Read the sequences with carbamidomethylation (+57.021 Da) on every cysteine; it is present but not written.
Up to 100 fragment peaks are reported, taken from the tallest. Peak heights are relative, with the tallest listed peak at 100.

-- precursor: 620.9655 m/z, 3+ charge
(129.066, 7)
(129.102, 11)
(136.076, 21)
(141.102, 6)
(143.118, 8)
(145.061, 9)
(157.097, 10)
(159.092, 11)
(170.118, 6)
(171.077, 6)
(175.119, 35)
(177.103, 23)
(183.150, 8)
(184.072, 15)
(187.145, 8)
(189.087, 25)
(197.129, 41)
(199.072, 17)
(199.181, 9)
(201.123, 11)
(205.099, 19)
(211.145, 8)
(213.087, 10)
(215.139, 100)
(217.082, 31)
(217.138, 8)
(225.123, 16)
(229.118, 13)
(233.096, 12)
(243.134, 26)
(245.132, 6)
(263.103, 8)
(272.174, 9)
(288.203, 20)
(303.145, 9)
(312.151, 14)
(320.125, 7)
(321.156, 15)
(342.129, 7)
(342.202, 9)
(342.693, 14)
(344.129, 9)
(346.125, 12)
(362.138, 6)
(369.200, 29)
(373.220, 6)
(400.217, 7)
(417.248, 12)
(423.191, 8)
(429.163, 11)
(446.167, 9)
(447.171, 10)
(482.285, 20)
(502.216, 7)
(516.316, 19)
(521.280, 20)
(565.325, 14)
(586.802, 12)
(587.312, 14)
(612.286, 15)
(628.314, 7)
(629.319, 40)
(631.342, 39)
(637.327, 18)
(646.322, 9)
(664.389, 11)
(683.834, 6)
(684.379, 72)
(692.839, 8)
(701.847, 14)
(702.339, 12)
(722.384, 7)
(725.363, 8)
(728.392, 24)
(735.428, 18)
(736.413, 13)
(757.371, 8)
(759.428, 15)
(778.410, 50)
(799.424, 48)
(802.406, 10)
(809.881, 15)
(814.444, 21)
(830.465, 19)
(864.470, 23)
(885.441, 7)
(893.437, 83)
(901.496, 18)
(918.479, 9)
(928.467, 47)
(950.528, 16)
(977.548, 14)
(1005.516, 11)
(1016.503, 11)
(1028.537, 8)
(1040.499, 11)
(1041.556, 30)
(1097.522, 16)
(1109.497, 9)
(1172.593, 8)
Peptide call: ELSEETMLEAVM[Oxidation]LGHR
Conf.: very high
Mods: oxidation on M12 | Elemental formula: C77H129N21O28S2 | Precursor error: -0.6 ppm | Cleavages seen: 12 of 15 | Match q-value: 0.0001 | Order not shown by the fragments: E1-L2, S3-E4, G14-H15
Ion assignments:
175.119 → y1
215.139 → a2
225.123 → b2-H2O
243.134 → b2
344.129 → internal ETM-H2O
346.125 → internal SEE
362.138 → internal ETM
369.200 → y3
400.217 → y7++
447.171 → internal SEET
482.285 → y4
521.280 → y9++
565.325 → y5-CH4SO
586.802 → y10++
612.286 → y5-NH3
628.314 → y11-H2O++
629.319 → y5
637.327 → y11++
664.389 → y6-CH4SO
692.839 → y12-H2O++
701.847 → y12++
728.392 → y6
735.428 → y7-CH4SO
757.371 → y13-H2O++
799.424 → y7
809.881 → y14++
864.470 → y8-CH4SO
928.467 → y8
977.548 → y9-CH4SO
1041.556 → y9
1172.593 → y10
Likely also present: GSGFDFDVELR, charge 2, m/z 621.29; its peaks: b2 145.061, y2 288.203, y3 417.248, y4 516.316, y5 631.342, y6 778.410, y7 893.437, y9 1097.522

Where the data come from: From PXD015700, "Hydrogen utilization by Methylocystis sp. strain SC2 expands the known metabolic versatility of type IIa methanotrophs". The sample material stems from Methylocystis hydrogenophila. The sample was digested using trypsin. Measurements were performed with Q Exactive as the instrument.